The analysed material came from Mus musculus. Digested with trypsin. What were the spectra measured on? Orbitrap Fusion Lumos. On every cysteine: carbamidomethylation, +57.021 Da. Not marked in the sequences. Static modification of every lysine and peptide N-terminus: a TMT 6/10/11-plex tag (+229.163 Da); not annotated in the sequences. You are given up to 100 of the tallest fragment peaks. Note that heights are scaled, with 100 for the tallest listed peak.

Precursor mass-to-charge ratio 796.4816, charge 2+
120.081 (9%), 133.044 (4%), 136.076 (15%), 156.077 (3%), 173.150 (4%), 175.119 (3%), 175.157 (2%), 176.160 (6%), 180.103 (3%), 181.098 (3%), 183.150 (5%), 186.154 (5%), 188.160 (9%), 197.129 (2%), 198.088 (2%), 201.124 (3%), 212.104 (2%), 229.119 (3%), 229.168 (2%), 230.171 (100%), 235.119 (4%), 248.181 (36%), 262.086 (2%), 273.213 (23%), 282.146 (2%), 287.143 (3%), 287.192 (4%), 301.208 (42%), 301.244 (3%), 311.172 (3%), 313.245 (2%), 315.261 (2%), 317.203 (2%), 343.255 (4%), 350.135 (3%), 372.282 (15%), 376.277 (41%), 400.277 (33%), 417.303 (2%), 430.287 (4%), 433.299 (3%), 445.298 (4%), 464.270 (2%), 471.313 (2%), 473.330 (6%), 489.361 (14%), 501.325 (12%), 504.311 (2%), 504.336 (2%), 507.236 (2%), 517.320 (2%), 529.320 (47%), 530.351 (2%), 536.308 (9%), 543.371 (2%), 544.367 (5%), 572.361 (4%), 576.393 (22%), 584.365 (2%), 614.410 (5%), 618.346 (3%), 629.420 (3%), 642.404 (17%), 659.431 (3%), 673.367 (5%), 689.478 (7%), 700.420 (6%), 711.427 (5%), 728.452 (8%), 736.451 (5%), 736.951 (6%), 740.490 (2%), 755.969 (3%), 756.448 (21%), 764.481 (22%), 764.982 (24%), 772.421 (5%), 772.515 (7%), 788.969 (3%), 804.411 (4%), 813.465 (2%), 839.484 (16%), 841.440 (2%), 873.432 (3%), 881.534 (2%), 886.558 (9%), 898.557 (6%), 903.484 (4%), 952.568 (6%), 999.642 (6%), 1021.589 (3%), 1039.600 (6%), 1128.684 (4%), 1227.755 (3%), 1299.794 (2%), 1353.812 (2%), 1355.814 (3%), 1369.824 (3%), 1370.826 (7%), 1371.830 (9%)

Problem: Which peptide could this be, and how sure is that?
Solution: AVELNM(ox)ISLK (almost certain, 99%)

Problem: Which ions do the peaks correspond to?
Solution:
230.17: tag ion
273.21: a1+
301.21: b1+
372.28: a2+
376.28: y1+
400.28: b2+
489.36: y2+
501.33: a3+
529.32: b3+
576.39: y3+
614.41: a4+
642.40: b4+
689.48: y4+
728.45: a5+
756.45: b5+
764.48: parent-CH4SO++
764.98: parent-CH4SO++ iso1
772.52: y5-CH4SO+
839.48: b6-CH4SO+
886.56: y6-CH4SO+
903.48: b6+
952.57: b7-CH4SO+
999.64: y7-CH4SO+
1039.60: b8-CH4SO+
1128.68: y8-CH4SO+
1227.76: y9-CH4SO+

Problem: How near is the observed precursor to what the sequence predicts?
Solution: The error is +4.1 ppm relative to the theoretical m/z of 796.4783.